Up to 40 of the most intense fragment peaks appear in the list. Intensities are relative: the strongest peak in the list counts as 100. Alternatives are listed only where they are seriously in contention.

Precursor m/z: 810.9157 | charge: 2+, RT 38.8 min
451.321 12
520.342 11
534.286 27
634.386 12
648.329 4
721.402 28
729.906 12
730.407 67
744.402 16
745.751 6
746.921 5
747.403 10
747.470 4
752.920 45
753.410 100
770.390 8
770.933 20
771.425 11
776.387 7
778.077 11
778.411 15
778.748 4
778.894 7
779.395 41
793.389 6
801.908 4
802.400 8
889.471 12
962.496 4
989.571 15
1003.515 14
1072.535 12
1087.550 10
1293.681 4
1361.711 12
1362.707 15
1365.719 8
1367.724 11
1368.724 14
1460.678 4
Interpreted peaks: 451.321 y1 | 520.342 y2-H3PO4 | 534.286 b2 | 634.386 y3-H3PO4 | 648.329 b3 | 747.470 y4-H3PO4 | 776.387 b4 | 801.908 precursor-H2O(2+) | 802.400 precursor-NH3(2+) | 889.471 b5 | 989.571 y6-H3PO4 | 1003.515 b6 | 1072.535 b7-H3PO4 | 1087.550 y6
Best candidate: [TMTpro]-NDNQLNS[Phospho]K[TMTpro] (prob. 99%)
Chemical formula: C52[13C]14H112N15[15N]4O25P; Calculated monoisotopic mass: 1619.8165 Da; Backbone bonds with an ion: 6 of 7; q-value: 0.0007; Protein match: GYF domain-containing protein (PF3D7_0604500, C6KSP3); Position in protein: 1085-1092; Precursor neutral mass: 1619.817 Da

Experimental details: Material from Plasmodium falciparum 3D7 was analysed. The study examines how stimulation loop phosphorylation (T695) and cGMP binding regulate the Plasmodium falciparum cGMP-dependent protein kinase PKG during egress. Schizonts from a PKG-GFP control line and rapamycin-treated T695A and T695E mutant lines were synchronised with compound 2, released for 15 minutes, and profiled by TMTpro 18-plex phosphoproteomics. All conditions are mixed in each run. Enzyme: trypsin. The fragmentation method was CID, and the measurements were made on Orbitrap Eclipse.